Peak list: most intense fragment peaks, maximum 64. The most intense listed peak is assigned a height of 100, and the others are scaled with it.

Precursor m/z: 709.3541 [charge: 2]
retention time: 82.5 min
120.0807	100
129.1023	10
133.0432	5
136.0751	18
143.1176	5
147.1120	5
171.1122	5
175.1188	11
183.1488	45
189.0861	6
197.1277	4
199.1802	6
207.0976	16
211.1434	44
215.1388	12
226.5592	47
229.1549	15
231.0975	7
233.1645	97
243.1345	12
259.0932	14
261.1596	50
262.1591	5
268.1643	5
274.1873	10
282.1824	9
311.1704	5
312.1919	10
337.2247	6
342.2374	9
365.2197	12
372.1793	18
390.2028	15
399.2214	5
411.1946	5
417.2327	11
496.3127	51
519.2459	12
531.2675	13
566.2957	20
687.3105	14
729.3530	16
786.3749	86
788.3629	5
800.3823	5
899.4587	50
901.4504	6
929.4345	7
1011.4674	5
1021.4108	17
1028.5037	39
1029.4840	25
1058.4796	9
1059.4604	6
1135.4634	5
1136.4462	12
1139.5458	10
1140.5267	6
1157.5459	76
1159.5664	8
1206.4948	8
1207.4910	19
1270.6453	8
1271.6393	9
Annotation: 274.1873: y2 +RV | 566.2957: y4 +YE | 729.3530: y5 +Y | 786.3749: y6 +G | 899.4587: y7 +L | 1028.5037: y8 +E | 1157.5459: y9 +E | 1270.6453: y10 +L | 261.1596: b2 +FL | 390.2028: b3 +E | 519.2459: b4 +E | 1011.4674: y8-NH3 | 1139.5458: y9-H2O | 1140.5267: y9-NH3 | 233.1645: a2 | 143.1176: internal LG-CO | 171.1122: internal LG | 215.1388: internal LE-CO | 231.0975: internal EE-CO | 243.1345: internal LE | 259.0932: internal EE | 372.1793: internal LEE | 120.0807: imm. F | 136.0751: imm. Y | 1271.6393: y10 13C
Best hit: FLEELGYYERV - firm, 99%
PTMs: none; Calculated monoisotopic mass: 1416.6925 Da; Error: +0.8 ppm; Backbone bonds with an ion: 8 of 10; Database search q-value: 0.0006; Neutral mass: 1416.694 Da; Stretches of unproven order: Y8-E9, R10-V11

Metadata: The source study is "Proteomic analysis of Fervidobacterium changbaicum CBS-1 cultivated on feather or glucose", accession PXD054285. The sample was prepared from Fervidobacterium changbaicum. Sample details: strain: CBS-1; genome: CP026721. Digestion was done with trypsin. Instrument: Orbitrap Exploris 480.